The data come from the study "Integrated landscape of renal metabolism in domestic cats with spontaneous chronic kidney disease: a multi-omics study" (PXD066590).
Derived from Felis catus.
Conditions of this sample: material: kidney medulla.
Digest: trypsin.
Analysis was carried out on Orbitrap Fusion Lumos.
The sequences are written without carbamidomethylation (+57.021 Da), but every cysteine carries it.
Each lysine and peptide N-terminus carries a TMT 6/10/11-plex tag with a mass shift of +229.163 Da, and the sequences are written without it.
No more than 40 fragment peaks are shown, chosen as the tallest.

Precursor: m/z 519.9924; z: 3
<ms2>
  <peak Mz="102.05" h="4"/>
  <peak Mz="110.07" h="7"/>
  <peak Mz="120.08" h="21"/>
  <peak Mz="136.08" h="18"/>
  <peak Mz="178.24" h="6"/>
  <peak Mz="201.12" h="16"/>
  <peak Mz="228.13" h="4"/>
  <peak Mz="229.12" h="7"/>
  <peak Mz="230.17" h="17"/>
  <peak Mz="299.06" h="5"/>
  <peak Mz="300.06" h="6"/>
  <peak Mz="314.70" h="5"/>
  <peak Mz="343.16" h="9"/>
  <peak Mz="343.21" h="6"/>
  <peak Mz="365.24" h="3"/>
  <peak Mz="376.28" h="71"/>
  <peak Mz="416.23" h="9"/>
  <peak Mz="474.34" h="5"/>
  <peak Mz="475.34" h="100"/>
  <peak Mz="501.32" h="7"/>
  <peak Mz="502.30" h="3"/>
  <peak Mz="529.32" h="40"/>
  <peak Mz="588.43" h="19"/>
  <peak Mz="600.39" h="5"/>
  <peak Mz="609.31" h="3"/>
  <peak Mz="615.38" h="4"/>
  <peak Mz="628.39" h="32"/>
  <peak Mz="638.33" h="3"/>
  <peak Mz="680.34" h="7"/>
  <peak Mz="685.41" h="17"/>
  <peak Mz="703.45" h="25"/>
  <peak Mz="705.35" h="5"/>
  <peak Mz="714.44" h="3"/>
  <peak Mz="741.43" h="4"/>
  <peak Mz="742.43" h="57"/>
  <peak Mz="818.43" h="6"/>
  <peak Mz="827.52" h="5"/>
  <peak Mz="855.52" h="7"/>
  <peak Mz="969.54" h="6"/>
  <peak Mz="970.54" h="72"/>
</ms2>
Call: GELVGGLDIVK
Assignment confidence: 0.99
Molecular formula: C65[13C]8H126N14[15N]2O20; Theoretical neutral mass: 1556.9543 Da; Precursor mass error: +0.7 ppm; Intensity explained: 81%; Bonds covered: 9 of 10; Protein: Thioredoxin domain-containing protein (GLRX3, A0ABI7X5S0)
Annotation: 102.05 E immonium, 201.12 internal-LD-CO, 228.13 internal-GGL, 229.12 internal-LD, 230.17 whole tag, 343.16 internal-GGLD, 376.28 y1, 416.23 b2, 475.34 y2, 501.32 a3, 529.32 b3, 588.43 y3, 600.39 a4, 628.39 b4, 685.41 b5, 703.45 y4, 714.44 a6, 742.43 b6, 827.52 a7, 855.52 b7, 970.54 b8